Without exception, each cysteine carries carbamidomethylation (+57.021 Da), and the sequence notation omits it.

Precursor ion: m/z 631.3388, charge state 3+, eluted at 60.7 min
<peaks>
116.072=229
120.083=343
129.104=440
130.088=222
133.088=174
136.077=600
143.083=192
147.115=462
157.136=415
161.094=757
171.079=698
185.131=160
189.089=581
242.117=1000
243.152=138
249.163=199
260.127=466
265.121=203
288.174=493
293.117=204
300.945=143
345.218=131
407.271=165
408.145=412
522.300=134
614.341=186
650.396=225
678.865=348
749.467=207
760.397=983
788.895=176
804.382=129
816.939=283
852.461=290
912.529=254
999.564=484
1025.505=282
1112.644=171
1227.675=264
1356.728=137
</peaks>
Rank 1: TSAIYEDLSYVKDFIK
Est. probability: 99%
Modified residues: none | Precursor error: +17.5 ppm | Protein match: HAD family phosphatase (RAK27_16300, A0AAW9K307) | Residues: 201-216 | Taxon: Carnobacterium maltaromaticum | Neutral mass: 1890.995 Da
Ion assignments: y_1 at 147.12, y_3 at 407.27, y_4 at 522.30, y_5 at 650.40, y_6 at 749.47, y_7 at 912.53, y_8 at 999.56, y_9 at 1112.64, y_10 at 1227.68, y_10^2 at 614.34, y_11 at 1356.73, y_11^2 at 678.87, y_12^2 at 760.40, y_13^2 at 816.94, y_14^2 at 852.46, b_2 at 189.09, b_3 at 260.13, y_1-H2O at 129.10, y_1-NH3 at 130.09, b_2-H2O at 171.08, b_3-H2O at 242.12, a_2 at 161.09, AI-CO internal at 157.14, AI internal at 185.13, YE-CO internal at 265.12, YE internal at 293.12, YED internal at 408.15, Imm-F at 120.08, Imm-Y at 136.08

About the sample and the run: The peptides come from proteins digested with trypsin. Tandem mass spectra were obtained on Q Exactive HF-X by means of HCD fragmentation.